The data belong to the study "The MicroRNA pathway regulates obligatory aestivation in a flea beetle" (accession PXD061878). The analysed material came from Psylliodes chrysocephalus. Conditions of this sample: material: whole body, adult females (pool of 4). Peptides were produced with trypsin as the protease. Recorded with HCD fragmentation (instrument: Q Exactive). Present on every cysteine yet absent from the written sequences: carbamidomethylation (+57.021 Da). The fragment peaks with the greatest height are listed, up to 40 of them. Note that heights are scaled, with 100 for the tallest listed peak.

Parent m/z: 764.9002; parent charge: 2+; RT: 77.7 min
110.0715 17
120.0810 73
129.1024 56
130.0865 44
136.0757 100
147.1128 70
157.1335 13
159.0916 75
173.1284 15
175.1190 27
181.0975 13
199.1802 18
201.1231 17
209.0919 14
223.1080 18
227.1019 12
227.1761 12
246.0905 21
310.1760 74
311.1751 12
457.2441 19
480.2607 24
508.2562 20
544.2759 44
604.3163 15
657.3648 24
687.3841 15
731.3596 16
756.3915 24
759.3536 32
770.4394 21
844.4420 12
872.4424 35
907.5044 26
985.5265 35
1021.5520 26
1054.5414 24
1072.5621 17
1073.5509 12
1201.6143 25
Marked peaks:
  110.0715 immonium H
  120.0810 immonium F
  129.1024 y1-H2O
  130.0865 y1-NH3
  136.0757 immonium Y
  147.1128 y1
  159.0916 immonium W
  173.1284 int LS-CO
  181.0975 a2
  199.1802 int LL-CO
  201.1231 int LS
  209.0919 b2
  227.1761 int LL
  310.1760 y2
  457.2441 y3
  480.2607 a4
  508.2562 b4
  544.2759 y4
  604.3163 y9++
  657.3648 y5
  731.3596 a6
  756.3915 precursor-NH3++
  759.3536 b6
  770.4394 y6
  844.4420 a7
  872.4424 b7
  907.5044 y7
  985.5265 b8
  1021.5520 y8
  1054.5414 b9-H2O
  1072.5621 b9
  1201.6143 b10-H2O
Shortlist: {"[Gln->pyro-Glu]-QPLWNHLLSFYK": 0.99}
Chemical formula: C76H105N17O17 | Precursor mass error: -1.0 ppm | Explained intensity: 89% | Bonds covered: 10 of 11 | Protein: DNA helicase (PSYICH_LOCUS12011, A0A9P0D4X0) | Protein's organism: Psylliodes chrysocephalus | Observed mass: 1527.786 Da | Order not fixed by the main ion series: Q1-P2